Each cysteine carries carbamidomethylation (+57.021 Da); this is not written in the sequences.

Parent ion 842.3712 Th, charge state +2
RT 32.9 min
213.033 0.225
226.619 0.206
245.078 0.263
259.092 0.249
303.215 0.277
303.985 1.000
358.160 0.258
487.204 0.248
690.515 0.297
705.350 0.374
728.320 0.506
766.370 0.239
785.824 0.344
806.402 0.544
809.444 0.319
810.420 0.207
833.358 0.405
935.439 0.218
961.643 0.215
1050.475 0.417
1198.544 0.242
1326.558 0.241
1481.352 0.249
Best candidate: LDEEFDETTADDRK
Match confidence: 0.99
Calculated monoisotopic mass: 1682.7271 Da
Precursor mass error: +0.4 ppm
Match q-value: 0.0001
Protein's organism: Danio rerio
Ion assignments:
213.033 0.225 (none)
226.619 0.206 (none)
245.078 0.263 (int DE)
259.092 0.249 (int EE)
303.215 0.277 (y2+)
303.985 1.000 (none)
358.160 0.258 (b3+)
487.204 0.248 (b4+)
690.515 0.297 (none)
705.350 0.374 (y6+)
728.320 0.506 (y12++)
766.370 0.239 (none)
785.824 0.344 (y13++)
806.402 0.544 (y7+)
809.444 0.319 (none)
810.420 0.207 (none)
833.358 0.405 (precursor-H2O++)
935.439 0.218 (y8+)
961.643 0.215 (none)
1050.475 0.417 (y9+)
1198.544 0.242 (none)
1326.558 0.241 (y11+)
1481.352 0.249 (none)

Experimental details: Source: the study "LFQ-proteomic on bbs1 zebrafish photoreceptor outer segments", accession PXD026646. This one is from Danio rerio. Sample conditions: material: photoreceptor outer segments (retina); genotype: bbs1 knockout; time: adult, 5 months; extract: sucrose gradient enriched outer segments. Proteolysis: trypsin. The fragmentation method was HCD, and the measurements were made on Q Exactive HF.